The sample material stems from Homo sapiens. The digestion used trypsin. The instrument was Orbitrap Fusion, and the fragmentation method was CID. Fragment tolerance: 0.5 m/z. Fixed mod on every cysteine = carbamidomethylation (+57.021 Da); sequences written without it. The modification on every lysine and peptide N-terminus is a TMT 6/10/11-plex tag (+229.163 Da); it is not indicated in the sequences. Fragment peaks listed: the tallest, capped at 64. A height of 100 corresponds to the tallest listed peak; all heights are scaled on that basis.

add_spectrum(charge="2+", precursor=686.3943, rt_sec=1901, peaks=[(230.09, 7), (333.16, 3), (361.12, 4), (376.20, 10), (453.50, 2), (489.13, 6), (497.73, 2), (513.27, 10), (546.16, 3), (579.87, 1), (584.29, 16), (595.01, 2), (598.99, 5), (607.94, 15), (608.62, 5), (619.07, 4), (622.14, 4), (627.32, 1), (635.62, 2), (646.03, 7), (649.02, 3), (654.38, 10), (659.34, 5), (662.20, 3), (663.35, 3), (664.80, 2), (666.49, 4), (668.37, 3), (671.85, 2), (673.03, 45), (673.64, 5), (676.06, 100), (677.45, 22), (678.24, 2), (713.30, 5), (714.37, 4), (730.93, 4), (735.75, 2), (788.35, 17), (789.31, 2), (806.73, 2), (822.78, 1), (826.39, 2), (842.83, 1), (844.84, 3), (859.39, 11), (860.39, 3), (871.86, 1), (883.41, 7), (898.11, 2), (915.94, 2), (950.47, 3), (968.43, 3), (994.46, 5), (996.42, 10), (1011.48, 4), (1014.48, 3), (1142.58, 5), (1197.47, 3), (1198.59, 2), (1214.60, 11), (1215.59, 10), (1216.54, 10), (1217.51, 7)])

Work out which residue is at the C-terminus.
Lysine [K].

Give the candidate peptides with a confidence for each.
MQGLEAHK
Probability: 0.99

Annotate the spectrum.
mz,ion
376.20,y(1)
513.27,y(2)
584.29,y(3)
713.30,y(4)
883.41,y(6)
1011.48,y(7)
361.12,b(1)
489.13,b(2)
546.16,b(3)
659.34,b(4)
788.35,b(5)
859.39,b(6)
996.42,b(7)
994.46,y(7)-17
333.16,a(1)
968.43,a(7)
677.45,p-18^2+
789.31,b(5) isotope
860.39,b(6) isotope